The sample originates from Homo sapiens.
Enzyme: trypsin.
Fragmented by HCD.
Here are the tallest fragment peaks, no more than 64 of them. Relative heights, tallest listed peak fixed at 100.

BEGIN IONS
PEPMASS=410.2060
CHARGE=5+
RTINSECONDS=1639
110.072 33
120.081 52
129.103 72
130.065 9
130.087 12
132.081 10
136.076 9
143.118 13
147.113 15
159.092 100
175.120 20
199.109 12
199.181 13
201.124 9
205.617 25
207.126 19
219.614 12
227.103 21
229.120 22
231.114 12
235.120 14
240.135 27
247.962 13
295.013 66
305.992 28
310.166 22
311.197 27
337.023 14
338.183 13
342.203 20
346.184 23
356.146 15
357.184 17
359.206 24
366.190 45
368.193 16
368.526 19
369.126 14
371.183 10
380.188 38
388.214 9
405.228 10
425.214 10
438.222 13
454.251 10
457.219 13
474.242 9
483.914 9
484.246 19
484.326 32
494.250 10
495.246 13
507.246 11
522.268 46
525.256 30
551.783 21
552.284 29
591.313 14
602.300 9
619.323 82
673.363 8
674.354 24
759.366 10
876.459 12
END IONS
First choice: RGSHSPHWPEEKPPSYR (prob. 99%)
Formula: C91H131N29O26
Calculated mass: 2045.9820 Da
Precursor error: +5.7 ppm
Bond coverage: 10 of 16
Source protein: Immunoglobulin-like domain-containing receptor 1 (ILDR1, Q86SU0)
Location: 497-513
Order taken from the database: R1-H4, P6-H7, P9-E10, E11-K12
Assigned peaks: Imm-H at 110.072 | Imm-Y at 136.076 | Imm-W at 159.092 | y1 at 175.120 | b4²⁺ at 219.614 | y5²⁺ at 310.166 | y2 at 338.183 | internal PEE at 356.146 | y9³⁺ at 368.193 | y9³⁺ 13C at 368.526 | b7-H2O²⁺ at 371.183 | b7²⁺ at 380.188 | y3 at 425.214 | b4 at 438.222 | y8-H2O²⁺ at 494.250 | b5-H2O at 507.246 | y4 at 522.268 | b5 at 525.256 | y9²⁺ at 551.783 | y9²⁺ 13C at 552.284 | y5-NH3 at 602.300 | y5 at 619.323 | b7 at 759.366 | y7 at 876.459